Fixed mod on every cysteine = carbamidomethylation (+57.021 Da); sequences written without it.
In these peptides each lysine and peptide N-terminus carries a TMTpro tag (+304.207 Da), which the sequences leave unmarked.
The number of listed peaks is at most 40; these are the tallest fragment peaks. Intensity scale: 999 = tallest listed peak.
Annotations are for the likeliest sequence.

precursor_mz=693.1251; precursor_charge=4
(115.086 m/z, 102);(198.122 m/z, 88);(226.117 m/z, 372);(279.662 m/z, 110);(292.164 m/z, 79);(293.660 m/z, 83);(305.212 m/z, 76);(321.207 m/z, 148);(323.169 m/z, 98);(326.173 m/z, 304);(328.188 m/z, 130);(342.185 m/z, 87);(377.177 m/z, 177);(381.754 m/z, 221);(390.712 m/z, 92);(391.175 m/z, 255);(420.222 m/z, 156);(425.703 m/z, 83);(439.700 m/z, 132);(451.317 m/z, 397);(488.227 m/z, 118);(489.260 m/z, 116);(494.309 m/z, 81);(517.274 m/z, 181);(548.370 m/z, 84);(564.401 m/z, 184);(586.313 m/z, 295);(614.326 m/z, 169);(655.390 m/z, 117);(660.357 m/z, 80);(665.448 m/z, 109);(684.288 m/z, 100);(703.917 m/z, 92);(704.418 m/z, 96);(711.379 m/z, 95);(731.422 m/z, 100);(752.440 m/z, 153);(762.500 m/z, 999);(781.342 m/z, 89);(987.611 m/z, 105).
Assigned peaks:
| m/z | ion |
|---|---|
| 451.317 | y1 +K |
| 564.401 | y2 +L |
| 665.448 | y3 +T |
| 762.500 | y4 +P |
| 381.754 | y4²⁺ |
| 987.611 | y6 +PQ |
| 494.309 | y6²⁺ |
| 655.390 | y9²⁺ +PPQ |
| 703.917 | y10²⁺ +P |
| 752.440 | y11²⁺ +P |
| 684.288 | b3 +DS[Phospho]P |
| 781.342 | b4 +P |
| 489.260 | b2-H3PO4 |
| 586.313 | b3-H3PO4 |
| 198.122 | int. PQ-CO |
| 226.117 | int. PQ |
| 292.164 | int. PPP |
| 323.169 | int. PPQ |
| 420.222 | int. PPPQ |
| 517.274 | int. PPPPQ |
| 614.326 | int. PPPPPQ |
| 305.212 | intact tag |
| 704.418 | y10²⁺ M+1 |
Matches: {"DS[Phospho]PPPPPPPPPPPQPQPTLK": 0.98}
Modified residues: phosphorylation on S2
Molecular formula: C114[13C]14H200N25[15N]4O36P
Precursor error: -3.1 ppm
Cleavages seen: 10 of 19
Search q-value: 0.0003
Measured neutral mass: 2768.471 Da

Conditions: The sample: fraction: 1. Digestion was done with trypsin. Fragmentation technique: HCD.